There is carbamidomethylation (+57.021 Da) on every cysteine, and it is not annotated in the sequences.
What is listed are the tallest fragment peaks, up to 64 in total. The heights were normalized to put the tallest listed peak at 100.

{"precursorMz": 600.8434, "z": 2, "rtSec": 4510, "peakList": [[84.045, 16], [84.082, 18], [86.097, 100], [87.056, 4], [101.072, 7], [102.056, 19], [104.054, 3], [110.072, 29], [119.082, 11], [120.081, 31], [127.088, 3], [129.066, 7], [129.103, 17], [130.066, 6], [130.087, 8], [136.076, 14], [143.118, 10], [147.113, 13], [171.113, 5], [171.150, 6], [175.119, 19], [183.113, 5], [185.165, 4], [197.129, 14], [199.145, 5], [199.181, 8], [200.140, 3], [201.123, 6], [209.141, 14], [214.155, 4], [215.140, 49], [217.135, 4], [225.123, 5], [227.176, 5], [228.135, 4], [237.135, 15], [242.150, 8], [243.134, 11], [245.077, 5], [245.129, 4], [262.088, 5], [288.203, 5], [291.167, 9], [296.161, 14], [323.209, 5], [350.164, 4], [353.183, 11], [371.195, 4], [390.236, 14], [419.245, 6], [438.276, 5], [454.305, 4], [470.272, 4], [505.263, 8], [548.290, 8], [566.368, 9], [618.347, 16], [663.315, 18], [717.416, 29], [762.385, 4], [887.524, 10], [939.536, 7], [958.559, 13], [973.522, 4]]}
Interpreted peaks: 86.097 = imm. L/I, 215.140 = a2, 717.416 = y7, 102.056 = a1, 84.082 = imm. K-NH3, 129.103 = y1-H2O, 84.045 = imm. E-H2O, 618.347 = y6, 296.161 = b3-H2O, 390.236 = y4, 147.113 = y1, 958.559 = y10, 243.134 = b2, 353.183 = b4-H2O, 887.524 = y9, 143.118 = internal GI-CO, 291.167 = y3, 505.263 = y5, 242.150 = internal IAG, 130.087 = y1-NH3, 101.072 = internal AG-CO, 129.066 = internal AG, 225.123 = b2-H2O, 171.113 = internal GI, 371.195 = b4
Leading candidate: EIAGIVLDVGSK (prob. 99%)
Formula: C53H93N13O18
Precursor mass error: -3.3 ppm
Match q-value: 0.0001
Protein: Quinone oxidoreductase-like protein 1 (CRYZL1, O95825)
Taxon: Homo sapiens
Neutral mass: 1199.672 Da
Residues whose order the peaks leave open: E1-I2, G10-S11

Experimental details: Source organism: Homo sapiens. The proteins were cleaved with trypsin. Fragmented by HCD.